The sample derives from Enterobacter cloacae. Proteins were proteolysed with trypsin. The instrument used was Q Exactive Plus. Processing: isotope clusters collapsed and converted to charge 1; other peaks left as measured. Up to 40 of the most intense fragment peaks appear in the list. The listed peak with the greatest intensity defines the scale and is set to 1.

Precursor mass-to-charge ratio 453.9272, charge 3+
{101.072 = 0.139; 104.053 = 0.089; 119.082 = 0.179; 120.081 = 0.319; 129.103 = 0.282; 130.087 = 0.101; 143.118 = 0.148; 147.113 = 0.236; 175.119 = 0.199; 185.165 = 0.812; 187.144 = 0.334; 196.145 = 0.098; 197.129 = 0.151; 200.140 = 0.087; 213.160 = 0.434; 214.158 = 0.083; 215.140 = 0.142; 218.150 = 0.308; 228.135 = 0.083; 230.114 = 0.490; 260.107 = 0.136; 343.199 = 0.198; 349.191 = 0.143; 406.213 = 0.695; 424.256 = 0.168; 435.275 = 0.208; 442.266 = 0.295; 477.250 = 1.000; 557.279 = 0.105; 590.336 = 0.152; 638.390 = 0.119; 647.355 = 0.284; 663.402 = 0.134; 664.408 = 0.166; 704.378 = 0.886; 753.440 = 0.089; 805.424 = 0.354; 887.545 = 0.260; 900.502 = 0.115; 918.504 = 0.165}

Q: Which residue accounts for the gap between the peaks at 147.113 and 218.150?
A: Peak-to-peak difference 71.037; matches alanine (A), residue mass 71.037.

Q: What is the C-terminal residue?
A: The residue is lysine (K).

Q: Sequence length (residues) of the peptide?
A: Residues: 14.

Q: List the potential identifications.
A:
1. VITQLTGGLAGMAK [high]

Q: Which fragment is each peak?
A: {"imm Q": 101.072, "imm M": 104.053, "y1-H2O": 129.103, "y1-NH3": 130.087, "y1": 147.113, "a2": 185.165, "internal IT-CO": 187.144, "internal IT-H2O": 197.129, "y2-H2O": 200.140, "b2": 213.160, "internal IT": 215.140, "y2": 218.150, "internal GGL": 228.135, "internal TQ": 230.114, "internal AGM": 260.107, "internal ITQ": 343.199, "y3": 349.191, "y4": 406.213, "b4-H2O": 424.256, "b4": 442.266, "y5": 477.250, "y6": 590.336, "b6-H2O": 638.390, "y7": 647.355, "y8": 704.378, "y9": 805.424, "y10-H2O": 900.502, "y10": 918.504}

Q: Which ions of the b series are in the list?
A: b2 and b4.

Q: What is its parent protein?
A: Dihydrolipoyl dehydrogenase (lpdA, A0A7H8UKG2), residues 93 to 106; it is shared, with other genes numbering 2.

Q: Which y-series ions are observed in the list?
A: y1, y2, y3, y4, y5, y6, y7, y8, y9 and y10.

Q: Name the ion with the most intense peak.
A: Peak at m/z 477.250, assigned y5: the last 5 residues (AGMAK), charge 1+.